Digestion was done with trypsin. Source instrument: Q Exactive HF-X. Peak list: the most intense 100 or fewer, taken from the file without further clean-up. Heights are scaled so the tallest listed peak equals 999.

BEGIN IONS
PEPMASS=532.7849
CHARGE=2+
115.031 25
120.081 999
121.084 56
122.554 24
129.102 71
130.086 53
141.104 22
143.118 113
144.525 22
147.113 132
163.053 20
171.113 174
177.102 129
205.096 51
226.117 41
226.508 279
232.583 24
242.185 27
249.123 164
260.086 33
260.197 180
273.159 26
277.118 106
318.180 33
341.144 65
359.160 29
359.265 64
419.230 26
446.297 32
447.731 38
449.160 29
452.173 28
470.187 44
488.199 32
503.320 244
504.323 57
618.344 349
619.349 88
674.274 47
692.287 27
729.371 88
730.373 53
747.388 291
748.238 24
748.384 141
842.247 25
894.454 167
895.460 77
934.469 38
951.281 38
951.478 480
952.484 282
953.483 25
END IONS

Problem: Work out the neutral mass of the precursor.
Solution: Using (m/z − 1.00728) × 2, the mass is 1063.555 Da.

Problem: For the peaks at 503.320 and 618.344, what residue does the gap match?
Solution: Between the peaks lies a gap of 115.024, matching aspartate (D), for which the residue mass is 115.027.

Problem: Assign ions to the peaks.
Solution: 147.11 = y(1)+ +K | 260.20 = y(2)+ +L | 359.27 = y(3)+ +V | 446.30 = y(4)+ +S | 503.32 = y(5)+ +G | 618.34 = y(6)+ +D | 747.39 = y(7)+ +E | 894.45 = y(8)+ +F | 447.73 = y(8)++ | 951.48 = y(9)+ +G | 171.11 = b(2)+ +LG | 318.18 = b(3)+ +F | 129.10 = y(1)-H2O+ | 130.09 = y(1)-NH3+ | 242.19 = y(2)-H2O+ | 729.37 = y(7)-H2O+ | 143.12 = a(2)+ | 177.10 = int GF-CO | 205.10 = int GF | 249.12 = int FE-CO | 260.09 = int DGS | 277.12 = int FE | 120.08 = imm(F) | 121.08 = imm(F) M+1 | 504.32 = y(5)+ M+1 | 619.35 = y(6)+ M+1 | 730.37 = y(7)-H2O+ M+1 | 895.46 = y(8)+ M+1 | 952.48 = y(9)+ M+1 | 953.48 = y(9)+ M+2

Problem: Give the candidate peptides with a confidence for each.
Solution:
1) LGFEDGSVLK (confidence 0.99)